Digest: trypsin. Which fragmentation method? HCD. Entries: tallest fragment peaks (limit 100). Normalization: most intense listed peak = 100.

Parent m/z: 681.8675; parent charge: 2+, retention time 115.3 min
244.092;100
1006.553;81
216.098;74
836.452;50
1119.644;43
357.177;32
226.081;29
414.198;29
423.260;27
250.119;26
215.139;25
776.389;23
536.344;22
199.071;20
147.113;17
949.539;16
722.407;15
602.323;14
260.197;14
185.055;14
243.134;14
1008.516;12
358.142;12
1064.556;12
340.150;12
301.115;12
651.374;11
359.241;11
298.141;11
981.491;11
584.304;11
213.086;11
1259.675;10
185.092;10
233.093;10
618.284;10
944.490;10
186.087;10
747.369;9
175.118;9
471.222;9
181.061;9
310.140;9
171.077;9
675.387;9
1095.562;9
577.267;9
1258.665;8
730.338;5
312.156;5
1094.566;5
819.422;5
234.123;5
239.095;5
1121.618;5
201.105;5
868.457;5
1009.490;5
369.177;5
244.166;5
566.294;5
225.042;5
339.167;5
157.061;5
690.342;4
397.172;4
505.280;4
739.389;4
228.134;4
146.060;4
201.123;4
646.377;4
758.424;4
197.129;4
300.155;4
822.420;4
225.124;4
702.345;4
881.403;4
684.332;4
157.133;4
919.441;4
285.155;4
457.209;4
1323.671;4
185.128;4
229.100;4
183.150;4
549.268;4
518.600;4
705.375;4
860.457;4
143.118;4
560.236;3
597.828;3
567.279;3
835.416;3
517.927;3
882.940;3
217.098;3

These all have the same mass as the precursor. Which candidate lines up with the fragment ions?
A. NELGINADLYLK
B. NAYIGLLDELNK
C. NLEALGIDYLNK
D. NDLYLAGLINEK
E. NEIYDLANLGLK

The answer is A.

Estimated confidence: almost certain, 99%
Assigned peaks: b2 = 244.09 | y9 = 1006.55 | a2 = 216.10 | y7 = 836.45 | y10 = 1119.64 | b3 = 357.18 | b2-H2O = 226.08 | b4 = 414.20 | y3 = 423.26 | internal EL-CO = 215.14 | y4 = 536.34 | y1 = 147.11 | y8 = 949.54 | y6 = 722.41 | y2 = 260.20 | internal EL = 243.13 | b3-NH3 = 340.15 | internal NAD = 301.12 | y5 = 651.37 | internal NA = 186.09 | y7-NH3 = 819.42 | b3-H2O = 339.17 | b4-NH3 = 397.17 | internal IN = 228.13 | internal ELG = 300.16 | internal EL-H2O = 225.12 | internal GIN = 285.16 | y6-NH3 = 705.38
Probable co-eluting peptide: NYPDPMEVLNQHGADALR (3+, m/z 680.66): y1 = 175.12 | y3 = 359.24 | y6 = 602.32 | y7 = 739.39 | y9 = 981.49 | y10 = 1094.57